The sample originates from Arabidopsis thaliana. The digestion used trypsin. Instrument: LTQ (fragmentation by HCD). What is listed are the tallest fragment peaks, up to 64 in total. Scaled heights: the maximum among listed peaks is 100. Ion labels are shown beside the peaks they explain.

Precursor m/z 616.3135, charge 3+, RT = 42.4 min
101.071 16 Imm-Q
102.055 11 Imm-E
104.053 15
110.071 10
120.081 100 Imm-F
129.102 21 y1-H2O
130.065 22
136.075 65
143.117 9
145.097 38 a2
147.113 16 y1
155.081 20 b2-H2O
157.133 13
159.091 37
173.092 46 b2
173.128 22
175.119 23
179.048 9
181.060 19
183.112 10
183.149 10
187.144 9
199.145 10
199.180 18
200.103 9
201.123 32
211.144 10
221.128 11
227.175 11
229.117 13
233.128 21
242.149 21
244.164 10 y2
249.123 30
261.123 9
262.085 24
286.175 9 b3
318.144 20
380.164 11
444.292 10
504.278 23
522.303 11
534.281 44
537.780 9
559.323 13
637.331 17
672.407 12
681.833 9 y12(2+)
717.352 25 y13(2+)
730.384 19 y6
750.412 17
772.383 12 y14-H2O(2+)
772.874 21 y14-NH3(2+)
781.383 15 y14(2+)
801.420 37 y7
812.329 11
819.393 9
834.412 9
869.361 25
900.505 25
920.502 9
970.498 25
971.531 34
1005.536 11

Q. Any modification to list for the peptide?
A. No modification to report.

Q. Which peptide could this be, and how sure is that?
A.
  TAIQAAEDFVASENRPK, very strong, 99%

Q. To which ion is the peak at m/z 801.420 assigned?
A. It is y7 at m/z 801.420: the last 7 residues (ASENRPK), charge 1+.

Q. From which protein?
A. Villin-3 (VLN3, O81645), residues 305 to 321 (other genes whose proteins hold it: 5).

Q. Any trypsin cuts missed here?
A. It has none.

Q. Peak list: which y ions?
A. y1, y2, y6, y7, y12, y13 and y14.